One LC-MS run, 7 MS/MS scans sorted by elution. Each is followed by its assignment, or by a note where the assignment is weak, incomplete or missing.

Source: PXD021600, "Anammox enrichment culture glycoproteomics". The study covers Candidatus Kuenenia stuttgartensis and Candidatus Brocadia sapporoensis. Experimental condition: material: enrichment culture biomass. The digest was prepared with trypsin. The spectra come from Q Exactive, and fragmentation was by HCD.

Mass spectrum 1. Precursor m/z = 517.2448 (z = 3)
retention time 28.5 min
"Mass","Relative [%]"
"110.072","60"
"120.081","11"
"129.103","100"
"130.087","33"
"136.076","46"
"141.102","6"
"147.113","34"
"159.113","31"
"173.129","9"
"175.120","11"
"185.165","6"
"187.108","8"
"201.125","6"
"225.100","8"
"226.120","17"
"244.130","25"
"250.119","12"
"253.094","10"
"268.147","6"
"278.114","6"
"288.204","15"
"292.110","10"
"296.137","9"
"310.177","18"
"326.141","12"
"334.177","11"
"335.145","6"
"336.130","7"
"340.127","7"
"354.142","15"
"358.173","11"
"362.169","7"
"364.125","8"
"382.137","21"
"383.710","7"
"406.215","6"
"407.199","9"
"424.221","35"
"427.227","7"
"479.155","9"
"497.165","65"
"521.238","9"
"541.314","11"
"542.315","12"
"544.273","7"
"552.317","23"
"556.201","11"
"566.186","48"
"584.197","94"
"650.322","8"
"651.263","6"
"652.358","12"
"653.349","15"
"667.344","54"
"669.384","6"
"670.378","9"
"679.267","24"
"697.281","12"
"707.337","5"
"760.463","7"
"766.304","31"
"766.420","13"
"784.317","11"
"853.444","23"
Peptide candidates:
  (fo)-ESHDSISVDKNYK, 0.90
Fragment ions: y1-H2O 129.103 | b5 584.197 | b4 497.165 | imm. H 110.072 | y5 667.344 | b5-H2O 566.186 | imm. Y 136.076 | y3 424.221 | y1 147.113 | y1-NH3 130.087 | b7-H2O 766.304 | int. SV-CO 159.113 | int. DK 244.130 | b6-H2O 679.267 | y4 552.317 | y7 853.444 | b3 382.137 | y2 310.177 | a3 354.142 | y6 766.420 | b6 697.281 | int. NY-CO 250.119 | b7 784.317 | int. DKN 358.173 | y5^2 334.177 | a5 556.201 | int. HD 253.094 | int. SI-CO 173.129 | int. DKNY 521.238 | b4-H2O 479.155 | b3-H2O 364.125 | int. SV 187.108 | int. SH 225.100 | y5-NH3 650.322 | y7^2 427.227 | int. SHD 340.127 | y6^2 383.710 | y4-NH3^2 268.147 | int. NY 278.114 | int. SI 201.125

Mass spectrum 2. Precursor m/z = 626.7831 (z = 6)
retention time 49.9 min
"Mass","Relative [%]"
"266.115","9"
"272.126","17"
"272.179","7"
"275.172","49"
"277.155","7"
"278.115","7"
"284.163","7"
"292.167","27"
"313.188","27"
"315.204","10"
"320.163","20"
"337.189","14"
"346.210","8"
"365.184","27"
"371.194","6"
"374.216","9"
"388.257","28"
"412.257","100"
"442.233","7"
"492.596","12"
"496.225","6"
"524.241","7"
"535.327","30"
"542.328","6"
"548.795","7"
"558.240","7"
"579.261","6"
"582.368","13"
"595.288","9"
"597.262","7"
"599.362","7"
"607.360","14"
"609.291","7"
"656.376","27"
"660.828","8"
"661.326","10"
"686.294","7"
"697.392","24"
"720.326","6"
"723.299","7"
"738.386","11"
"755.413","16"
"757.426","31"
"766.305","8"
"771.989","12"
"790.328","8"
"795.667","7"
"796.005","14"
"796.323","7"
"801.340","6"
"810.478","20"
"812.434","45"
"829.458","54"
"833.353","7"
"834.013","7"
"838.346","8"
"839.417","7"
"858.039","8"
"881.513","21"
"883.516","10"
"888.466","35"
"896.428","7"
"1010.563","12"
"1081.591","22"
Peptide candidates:
  SVEEPSRDYTHSNYSQEHSHEAQNEGGYFLAGK picked at isotope +2, 0.45
  SVEEPSRDYTHSNYSQEHSHEAQN(deam)EGGYFLAGK picked at isotope +1, 0.05
Fragment ions, taking the likeliest candidate: y3 275.172 | y8 812.434 | y5 535.327 | y4 388.257 | y7 755.413 | y7-NH3 738.386 | int. GGY 278.115 | b21^3 834.013 | b5-H2O 524.241 | b12-NH3^2 686.294

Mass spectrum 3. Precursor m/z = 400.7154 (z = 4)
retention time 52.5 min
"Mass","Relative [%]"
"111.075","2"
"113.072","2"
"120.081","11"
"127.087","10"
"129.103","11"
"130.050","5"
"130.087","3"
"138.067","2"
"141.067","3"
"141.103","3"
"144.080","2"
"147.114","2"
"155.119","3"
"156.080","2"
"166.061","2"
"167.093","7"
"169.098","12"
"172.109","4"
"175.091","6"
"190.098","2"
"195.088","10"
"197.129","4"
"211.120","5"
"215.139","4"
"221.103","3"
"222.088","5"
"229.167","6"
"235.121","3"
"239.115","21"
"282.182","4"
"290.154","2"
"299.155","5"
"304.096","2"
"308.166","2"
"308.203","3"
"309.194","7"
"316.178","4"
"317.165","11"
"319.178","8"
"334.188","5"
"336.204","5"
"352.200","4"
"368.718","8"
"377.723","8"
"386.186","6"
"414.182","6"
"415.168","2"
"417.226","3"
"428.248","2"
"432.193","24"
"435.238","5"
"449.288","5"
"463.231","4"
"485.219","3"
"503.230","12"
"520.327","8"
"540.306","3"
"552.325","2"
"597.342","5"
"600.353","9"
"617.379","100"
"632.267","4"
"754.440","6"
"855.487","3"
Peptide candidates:
  KGMDAELTHPAIFR(me), 0.90
Fragment ions: y5 617.379 | b4 432.193 | int. TH 239.115 | b5 503.230 | b2-NH3 169.098 | b3 317.165 | imm. F 120.081 | y5-NH3 600.353 | y6^2 377.723 | y4 520.327 | y2-NH3 319.178 | y5^2 309.194 | y6 754.440 | b4-H2O 414.182 | b3-H2O 299.155 | y3 449.288 | int. LTH-H2O 334.188 | int. TH-CO 211.120 | y2 336.204 | int. PAI 282.182 | int. LT-H2O 197.129 | y1-NH3 172.109 | int. LT 215.139 | int. LTH 352.200 | b5-H2O 485.219 | y7 855.487 | y9-H2O^2 540.306 | int. HP 235.121 | int. TH-H2O 221.103 | b4-NH3 415.168 | y7^2 428.248 | int. GMD 304.096

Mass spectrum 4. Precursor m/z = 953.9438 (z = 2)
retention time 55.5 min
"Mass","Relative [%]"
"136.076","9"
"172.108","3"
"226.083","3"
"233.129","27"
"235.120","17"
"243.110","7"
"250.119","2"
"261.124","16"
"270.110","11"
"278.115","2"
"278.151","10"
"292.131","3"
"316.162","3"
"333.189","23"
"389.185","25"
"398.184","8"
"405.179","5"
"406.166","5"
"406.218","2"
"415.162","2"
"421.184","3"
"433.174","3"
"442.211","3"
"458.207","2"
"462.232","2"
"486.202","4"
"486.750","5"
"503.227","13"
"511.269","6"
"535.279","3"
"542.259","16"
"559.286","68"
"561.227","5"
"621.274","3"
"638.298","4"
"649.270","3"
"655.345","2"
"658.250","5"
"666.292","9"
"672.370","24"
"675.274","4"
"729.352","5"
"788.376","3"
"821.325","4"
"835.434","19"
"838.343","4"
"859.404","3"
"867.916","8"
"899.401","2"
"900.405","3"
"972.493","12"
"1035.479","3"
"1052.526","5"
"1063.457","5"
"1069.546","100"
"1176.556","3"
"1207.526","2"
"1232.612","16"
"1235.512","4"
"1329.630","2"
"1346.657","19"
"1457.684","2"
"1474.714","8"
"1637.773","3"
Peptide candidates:
  GDPYQNYPHYIPEGSR(me), 0.90
Fragment ions: y9 1069.546 | y5 559.286 | int. PY-CO 233.129 | int. PYQ 389.185 | y6 672.370 | y3 333.189 | y7 835.434 | y11 1346.657 | int. PH 235.120 | y10 1232.612 | int. PY 261.124 | y5-NH3 542.259 | int. PYQN 503.227 | y8 972.493 | b3 270.110 | b11-NH3^2 666.292 | imm. Y 136.076 | y12 1474.714 | int. YPH 398.184 | y14^2 867.916 | int. QN 243.110 | int. PHYI 511.269 | b6-NH3 658.250 | a4 405.179 | y12-NH3^2 729.352 | y8^2 486.750 | y9-NH3 1052.526 | b5 561.227 | b6 675.274 | b7 838.343 | b10 1235.512 | y14-NH3^2 859.404 | int. YQ 292.131 | b4 433.174 | y9^2 535.279 | y1-NH3 172.108 | y13 1637.773 | y3-NH3 316.162 | y6-NH3 655.345 | int. NY-CO 250.119 | y12-NH3 1457.684 | y11-NH3 1329.630 | y4 462.232 | int. NY 278.115 | a10 1207.526 | b4-H2O 415.162

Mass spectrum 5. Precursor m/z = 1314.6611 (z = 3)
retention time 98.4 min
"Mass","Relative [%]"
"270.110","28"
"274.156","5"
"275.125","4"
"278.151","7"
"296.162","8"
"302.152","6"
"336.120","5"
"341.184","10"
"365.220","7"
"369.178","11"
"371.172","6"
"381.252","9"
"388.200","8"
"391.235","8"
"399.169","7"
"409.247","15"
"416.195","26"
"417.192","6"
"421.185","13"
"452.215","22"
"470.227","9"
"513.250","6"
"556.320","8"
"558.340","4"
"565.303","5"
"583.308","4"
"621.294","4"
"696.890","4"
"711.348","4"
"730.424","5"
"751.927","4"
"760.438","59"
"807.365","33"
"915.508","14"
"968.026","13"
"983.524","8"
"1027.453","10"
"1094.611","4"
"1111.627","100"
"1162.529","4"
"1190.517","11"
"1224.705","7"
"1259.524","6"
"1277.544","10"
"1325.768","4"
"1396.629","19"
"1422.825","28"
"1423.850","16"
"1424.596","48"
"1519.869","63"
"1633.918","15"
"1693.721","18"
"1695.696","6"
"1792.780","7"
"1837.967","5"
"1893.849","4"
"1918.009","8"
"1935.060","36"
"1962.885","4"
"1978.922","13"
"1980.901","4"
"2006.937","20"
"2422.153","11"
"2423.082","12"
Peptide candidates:
  TRAEYAN(deam)GYYSFPGDVTLPGFNPPTIPVGGAATGTRPK picked at isotope +1, 0.90
Fragment ions: y12 1111.627 | y16 1519.869 | y16^2 760.438 | b12 1424.596 | y20 1935.060 | b7 807.365 | y15 1422.825 | int. PGD 270.110 | int. PGFN 416.195 | b18 2006.937 | a12 1396.629 | b15 1693.721 | y17 1633.918 | int. PPTI 409.247 | y10 915.508 | a18 1978.922 | y20^2 968.026 | b22 2422.153 | int. PGDV 369.178 | b10 1190.517 | b11 1277.544 | b9 1027.453 | int. PGDVT 470.227 | y12^2 556.320 | int. PPT 296.162 | y20-NH3 1918.009 | y13 1224.705 | int. PPT-H2O 278.151 | b16 1792.780 | int. PGFNP 513.250 | b5-H2O^2 302.152 | b11-H2O 1259.524 | y19 1837.967 | y7 730.424 | int. N(deam)GY 336.120 | y14 1325.768 | y12-NH3 1094.611 | y5 558.340 | int. PGDVTL 583.308 | b17 1893.849 | a10 1162.529 | b5 621.294 | y16-NH3^2 751.927

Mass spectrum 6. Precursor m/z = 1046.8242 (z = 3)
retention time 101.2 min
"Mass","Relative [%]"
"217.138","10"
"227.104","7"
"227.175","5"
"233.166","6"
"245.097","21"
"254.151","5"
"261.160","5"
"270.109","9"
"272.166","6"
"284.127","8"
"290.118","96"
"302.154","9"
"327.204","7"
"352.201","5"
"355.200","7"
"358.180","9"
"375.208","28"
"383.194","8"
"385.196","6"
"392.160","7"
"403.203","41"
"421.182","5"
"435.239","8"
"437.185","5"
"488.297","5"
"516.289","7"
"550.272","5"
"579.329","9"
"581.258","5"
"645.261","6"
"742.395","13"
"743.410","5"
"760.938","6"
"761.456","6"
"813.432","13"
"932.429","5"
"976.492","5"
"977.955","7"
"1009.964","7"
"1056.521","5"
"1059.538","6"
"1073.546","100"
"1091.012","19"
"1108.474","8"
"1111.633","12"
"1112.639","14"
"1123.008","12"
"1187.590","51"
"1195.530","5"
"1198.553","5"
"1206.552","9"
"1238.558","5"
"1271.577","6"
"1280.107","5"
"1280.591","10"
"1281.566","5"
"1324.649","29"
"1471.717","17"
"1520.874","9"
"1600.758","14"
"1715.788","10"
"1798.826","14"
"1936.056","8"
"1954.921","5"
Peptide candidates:
  TGMIIFSGSPEGVM(ox)DEFHNPYAYNLYR(me), 0.85
Fragment ions: y8 1073.546 | b3 290.118 | y9 1187.590 | b4 403.203 | y10 1324.649 | a4 375.208 | y18-CH4SO^2 1091.012 | y11 1471.717 | y14-CH4SO 1798.826 | y12 1600.758 | y6 813.432 | y5 742.395 | y18^2 1123.008 | y13 1715.788 | int. GMI 302.154 | y21-CH4SO^2 1206.552 | y4 579.329 | int. PEG 284.127 | int. PEGV 383.194 | int. PE 227.104 | b5 516.289 | y16-CH4SO^2 977.955 | y16^2 1009.964 | int. IF-CO 233.166 | b4-H2O 385.196 | int. PEGVM(ox)D 645.261 | y21^2 1238.558 | y2 352.201 | y7 976.492 | int. II 227.175 | y8-NH3 1056.521 | y16-CH4SO 1954.921 | int. IF 261.160

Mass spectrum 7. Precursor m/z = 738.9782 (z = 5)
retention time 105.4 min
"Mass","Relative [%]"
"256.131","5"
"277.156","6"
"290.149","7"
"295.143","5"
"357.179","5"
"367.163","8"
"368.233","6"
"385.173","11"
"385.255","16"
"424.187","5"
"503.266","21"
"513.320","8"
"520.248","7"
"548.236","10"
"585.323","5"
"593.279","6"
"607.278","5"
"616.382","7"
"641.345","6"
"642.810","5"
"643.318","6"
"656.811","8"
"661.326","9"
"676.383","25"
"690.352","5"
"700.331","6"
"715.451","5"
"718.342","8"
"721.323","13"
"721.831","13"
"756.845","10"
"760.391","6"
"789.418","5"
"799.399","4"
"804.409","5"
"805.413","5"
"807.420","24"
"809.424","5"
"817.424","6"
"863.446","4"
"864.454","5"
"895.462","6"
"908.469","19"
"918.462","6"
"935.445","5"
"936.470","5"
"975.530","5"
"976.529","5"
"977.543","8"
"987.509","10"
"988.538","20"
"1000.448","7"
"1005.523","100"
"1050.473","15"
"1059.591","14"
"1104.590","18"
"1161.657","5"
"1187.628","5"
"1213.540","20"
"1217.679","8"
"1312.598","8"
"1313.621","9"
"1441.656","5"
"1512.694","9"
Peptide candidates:
  YLNIHYMDYVEALGALGPGTEYIVPTMYQPIR picked at isotope +3, 0.99
Fragment ions: y8 1005.523 | y5 676.383 | y6 807.420 | y8^2 503.266 | b9 1213.540 | y7 908.469 | y9 1104.590 | y3 385.255 | b8 1050.473 | b11^2 721.323 | b11^2 iso1 721.831 | int. PGTE 385.173 | b12^2 756.845 | y8-H2O 987.509 | int. PGTEY 548.236 | int. PGTEYI 661.326 | b12 1512.694 | y10 1217.679 | b10^2 656.811 | b10 1312.598 | y4 513.320 | y3-NH3 368.233 | b5 641.345 | b2 277.156 | b9^2 607.278 | b6 iso1 805.413 | int. PGT 256.131 | b11 1441.656 | b6 804.409 | b7 935.445